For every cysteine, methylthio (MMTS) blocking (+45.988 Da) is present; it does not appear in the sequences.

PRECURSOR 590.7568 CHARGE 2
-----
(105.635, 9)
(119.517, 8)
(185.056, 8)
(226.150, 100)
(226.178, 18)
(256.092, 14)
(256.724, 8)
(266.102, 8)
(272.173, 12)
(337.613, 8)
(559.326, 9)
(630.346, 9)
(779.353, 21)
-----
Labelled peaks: b2-H2O (185.056), b3-H2O (256.092), y5 (559.326), y6 (630.346), y7 (779.353)
Leading candidate: DSAQCAAIAER
Confidence: high
PTMs: only the fixed ones | Calculated monoisotopic mass: 1179.5012 Da | Cleavages seen: 3 of 10 | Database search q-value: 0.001 | Protein: NudC domain-containing protein 1 (NUDCD1, Q96RS6) | Protein positions: 372-382 | Taxon: Homo sapiens | Observed mass: 1179.499 Da | Order taken from the database: D1-Q4, A7-R11

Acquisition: Derived from Homo sapiens. Experimental condition: strain: HEK293T; material: whole-cell lysate; extract: none (whole-cell digest); pool: Control-PEROXO and HA-PEROXO cells combined, high pH fractionated. The proteins were cleaved with trypsin. The mass spectrometer used for acquisition was Q Exactive HF-X.